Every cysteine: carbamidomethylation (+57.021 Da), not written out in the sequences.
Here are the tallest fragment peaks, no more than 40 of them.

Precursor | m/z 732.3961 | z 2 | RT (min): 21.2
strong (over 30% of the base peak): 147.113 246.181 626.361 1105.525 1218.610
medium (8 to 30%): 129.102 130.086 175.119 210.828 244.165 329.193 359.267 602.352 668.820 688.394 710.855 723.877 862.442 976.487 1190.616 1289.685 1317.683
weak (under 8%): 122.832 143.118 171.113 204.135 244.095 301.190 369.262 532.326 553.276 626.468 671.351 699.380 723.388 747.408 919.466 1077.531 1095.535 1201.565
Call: RLVYTNDGGEIVK [0.99]
Calculated monoisotopic mass: 1462.7780 Da; Precursor mass error: -0.2 ppm; Matched intensity: 68%; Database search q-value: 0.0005; Measured neutral mass: 1462.778 Da; Residues the ladder does not order: R1-V3, T5-N6
Explained peaks: 129.102 y1-H2O, 130.086 y1-NH3, 147.113 y1, 244.095 internal GGE, 246.181 y2, 359.267 y3, 369.262 b3, 532.326 b4, 602.352 y6, 723.388 parent-H2O 2+, 723.877 parent-NH3 2+, 747.408 b6, 862.442 b7, 919.466 b8, 976.487 b9, 1077.531 y10-H2O, 1095.535 y10, 1105.525 b10, 1190.616 a11, 1218.610 b11, 1289.685 y12-H2O, 1317.683 b12

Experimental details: The sample was prepared from Arabidopsis thaliana. Recorded for this sample: strain: Col-0; genotype: wild type; material: thylakoid grana fraction. Protease used: trypsin. Instrument: Q Exactive (fragmentation by HCD).